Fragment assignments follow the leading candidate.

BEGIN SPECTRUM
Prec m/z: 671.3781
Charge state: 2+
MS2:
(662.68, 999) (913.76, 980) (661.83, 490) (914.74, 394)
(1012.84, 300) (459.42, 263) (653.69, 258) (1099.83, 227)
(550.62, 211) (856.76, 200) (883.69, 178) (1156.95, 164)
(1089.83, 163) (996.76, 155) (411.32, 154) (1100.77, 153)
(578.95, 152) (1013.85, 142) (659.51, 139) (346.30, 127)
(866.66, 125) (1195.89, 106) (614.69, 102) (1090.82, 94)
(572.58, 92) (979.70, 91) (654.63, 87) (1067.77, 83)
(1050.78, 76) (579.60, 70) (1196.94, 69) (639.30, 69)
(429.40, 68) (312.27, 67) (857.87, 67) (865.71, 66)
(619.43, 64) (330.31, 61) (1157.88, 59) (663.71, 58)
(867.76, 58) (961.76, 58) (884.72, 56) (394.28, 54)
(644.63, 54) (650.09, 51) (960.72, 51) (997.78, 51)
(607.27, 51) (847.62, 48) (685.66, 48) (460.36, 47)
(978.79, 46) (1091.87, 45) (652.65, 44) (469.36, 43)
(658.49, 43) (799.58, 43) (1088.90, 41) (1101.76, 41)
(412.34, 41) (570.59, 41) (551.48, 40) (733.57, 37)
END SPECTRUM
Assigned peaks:
m/z 346.30: y3 +AQK
m/z 459.42: y4 +L
m/z 572.58: y5 +I
m/z 685.66: y6 +L
m/z 856.76: y8 +GN
m/z 913.76: y9 +G
m/z 1012.84: y10 +V
m/z 1099.83: y11 +S
m/z 550.62: y11++
m/z 1156.95: y12 +G
m/z 578.95: y12++
m/z 614.69: y13++ +A
m/z 330.31: b4
m/z 429.40: b5 +V
m/z 883.69: b10
m/z 996.76: b11 +L
m/z 1067.77: b12 +A
m/z 1195.89: b13 +Q
m/z 312.27: b4-H2O
m/z 411.32: b5-H2O
m/z 469.36: b6-NH3
m/z 865.71: b10-H2O
m/z 866.66: b10-NH3
m/z 978.79: b11-H2O
m/z 979.70: b11-NH3
m/z 1050.78: b12-NH3
m/z 662.68: p-H2O++
m/z 460.36: y4 13C
m/z 857.87: y8 13C
m/z 867.76: b10-NH3 13C
m/z 884.72: b10 13C
m/z 914.74: y9 13C
m/z 997.78: b11 13C
m/z 1013.85: y10 13C
m/z 1100.77: y11 13C
m/z 1157.88: y12 13C
m/z 1196.94: b13 13C
Assignment: NAGSVGGNLILAQK (prob. 99%)
Explained intensity: 73%; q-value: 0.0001; Order taken from the database: G7-N8

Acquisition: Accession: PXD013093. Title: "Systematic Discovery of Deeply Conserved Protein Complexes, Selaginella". The sample comes from Selaginella moellendorffii. Experimental condition: run type: fraction series; material: green tissue; extract: native protein extract, size exclusion chromatography; fraction: SEC fraction 20. Protease: trypsin. What were the spectra measured on? Orbitrap Fusion Lumos. Fragment tolerance: 0.5 m/z.